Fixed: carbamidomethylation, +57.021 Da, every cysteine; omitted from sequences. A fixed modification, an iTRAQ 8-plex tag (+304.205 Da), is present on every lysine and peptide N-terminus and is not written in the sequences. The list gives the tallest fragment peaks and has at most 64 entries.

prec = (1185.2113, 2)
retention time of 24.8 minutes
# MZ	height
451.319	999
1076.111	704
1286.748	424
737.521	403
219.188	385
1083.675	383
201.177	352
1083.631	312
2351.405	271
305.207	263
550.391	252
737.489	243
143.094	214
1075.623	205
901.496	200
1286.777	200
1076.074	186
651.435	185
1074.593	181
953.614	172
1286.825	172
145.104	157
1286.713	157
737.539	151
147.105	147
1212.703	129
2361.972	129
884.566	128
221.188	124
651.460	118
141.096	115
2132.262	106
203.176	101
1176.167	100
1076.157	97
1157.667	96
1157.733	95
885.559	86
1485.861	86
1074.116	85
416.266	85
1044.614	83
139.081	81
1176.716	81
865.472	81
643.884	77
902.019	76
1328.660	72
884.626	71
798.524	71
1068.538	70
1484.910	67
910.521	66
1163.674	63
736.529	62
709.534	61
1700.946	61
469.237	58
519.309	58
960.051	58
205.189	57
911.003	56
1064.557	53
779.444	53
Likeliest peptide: KFCLEPTSFTVK, 99%
Precursor mass error: +20.6 ppm | Intensity explained: 30% | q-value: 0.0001 | Measured neutral mass: 2368.408 Da | Residues the ladder does not order: L4-E5, P6-F9
Peaks accounted for:
m/z 451.319: y1
m/z 550.391: y2
m/z 651.435: y3
m/z 737.521: b1
m/z 884.566: b2
m/z 901.496: b10-H2O²⁺
m/z 1044.614: b3
m/z 1083.631: y7
m/z 1176.167: parent-H2O²⁺
m/z 1286.748: b5
m/z 1700.946: b9-H2O

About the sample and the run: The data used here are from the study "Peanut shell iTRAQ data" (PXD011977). The sample comes from Arachis hypogaea. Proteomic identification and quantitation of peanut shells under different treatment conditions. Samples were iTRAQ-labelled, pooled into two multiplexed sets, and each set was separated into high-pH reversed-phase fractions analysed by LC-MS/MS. Experimental condition: run type: fraction series; material: shell; extract: high-pH reversed-phase peptide fraction; itraq channels: mixed treatment conditions. Protease: trypsin. Spectra were acquired on TripleTOF 5600.